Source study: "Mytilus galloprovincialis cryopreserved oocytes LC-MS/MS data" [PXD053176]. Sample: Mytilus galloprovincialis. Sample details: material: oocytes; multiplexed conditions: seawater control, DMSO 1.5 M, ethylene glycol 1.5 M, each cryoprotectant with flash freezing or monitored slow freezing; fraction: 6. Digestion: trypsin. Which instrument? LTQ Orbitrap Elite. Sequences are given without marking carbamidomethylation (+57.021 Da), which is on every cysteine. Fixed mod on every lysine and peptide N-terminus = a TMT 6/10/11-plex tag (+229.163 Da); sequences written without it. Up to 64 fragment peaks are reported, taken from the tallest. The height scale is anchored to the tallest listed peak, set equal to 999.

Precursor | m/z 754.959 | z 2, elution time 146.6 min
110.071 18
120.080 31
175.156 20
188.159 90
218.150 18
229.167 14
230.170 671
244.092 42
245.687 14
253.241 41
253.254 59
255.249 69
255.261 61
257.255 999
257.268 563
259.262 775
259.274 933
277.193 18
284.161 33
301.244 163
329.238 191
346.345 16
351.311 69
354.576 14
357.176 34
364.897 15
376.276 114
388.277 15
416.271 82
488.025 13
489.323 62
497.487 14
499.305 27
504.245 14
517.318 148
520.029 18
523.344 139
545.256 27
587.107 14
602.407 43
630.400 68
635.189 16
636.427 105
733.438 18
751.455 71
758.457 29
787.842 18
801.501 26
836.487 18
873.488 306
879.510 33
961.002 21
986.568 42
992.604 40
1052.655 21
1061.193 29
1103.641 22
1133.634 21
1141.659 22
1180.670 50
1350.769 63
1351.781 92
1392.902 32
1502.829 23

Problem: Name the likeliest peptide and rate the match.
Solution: VSTLQDIFK
Probability: 99%

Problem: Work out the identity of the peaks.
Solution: {"230.170": "cleaved tag", "873.488": "b6", "329.238": "b1", "301.244": "a1", "517.318": "b3", "523.344": "y2", "376.276": "y1", "636.427": "y3", "416.271": "b2", "751.455": "y4", "630.400": "b4", "489.323": "a3", "1180.670": "y8", "602.407": "a4", "986.568": "b7", "992.604": "y6", "357.176": "int LQD", "879.510": "y5", "120.080": "imm(F)", "758.457": "b5", "499.305": "b3-H2O", "1133.634": "b8", "733.438": "y4-H2O", "388.277": "a2", "504.245": "int QDIF"}

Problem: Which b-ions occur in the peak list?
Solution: b1, b2, b3, b4, b5, b6, b7 and b8.

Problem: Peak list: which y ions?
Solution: y1, y2, y3, y4, y5, y6 and y8.